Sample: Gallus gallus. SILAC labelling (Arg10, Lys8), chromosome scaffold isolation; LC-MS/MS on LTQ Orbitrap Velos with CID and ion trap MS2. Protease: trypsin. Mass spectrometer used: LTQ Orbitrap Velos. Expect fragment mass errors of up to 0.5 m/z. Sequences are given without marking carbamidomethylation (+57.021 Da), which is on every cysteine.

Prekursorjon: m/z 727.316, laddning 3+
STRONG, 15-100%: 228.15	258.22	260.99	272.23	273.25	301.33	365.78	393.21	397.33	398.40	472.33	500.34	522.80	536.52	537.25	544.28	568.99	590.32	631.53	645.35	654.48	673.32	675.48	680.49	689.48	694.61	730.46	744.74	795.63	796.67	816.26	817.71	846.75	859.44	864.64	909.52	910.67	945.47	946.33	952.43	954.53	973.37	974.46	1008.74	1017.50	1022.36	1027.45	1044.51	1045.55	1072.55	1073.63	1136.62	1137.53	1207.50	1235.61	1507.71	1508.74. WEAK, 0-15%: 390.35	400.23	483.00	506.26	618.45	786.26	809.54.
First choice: HYNEEGSQVYNDAHM(ox)LEK
Probability correct: 99%
Modified residues: oxidation on M15; Elemental formula: C92H134N26O34S; Calculated monoisotopic mass: 2178.9276 Da; Source protein: Protein polybromo-1 (PBRM1, Q90941); Position in protein: 597-614; Organism: Gallus gallus; Neutral mass: 2178.926 Da
Ions assigned: 859.44 = y7, 973.37 = y8, 1136.62 = y9, 568.99 = y9^2, 1235.61 = y10, 618.45 = y10^2, 1022.36 = y17^2, 301.33 = b2, 544.28 = b4, 730.46 = b6, 365.78 = b6^2, 945.47 = b8, 1044.51 = b9, 522.80 = b9^2, 1207.50 = b10, 1017.50 = b17^2, 258.22 = y2-18, 1027.45 = b9-17, 273.25 = a2, 645.35 = a5, 673.32 = b5 or y5, 1507.71 = y13 or b13, 946.33 = b8+i, 974.46 = y8+i, 1045.55 = b9+i, 1137.53 = y9+i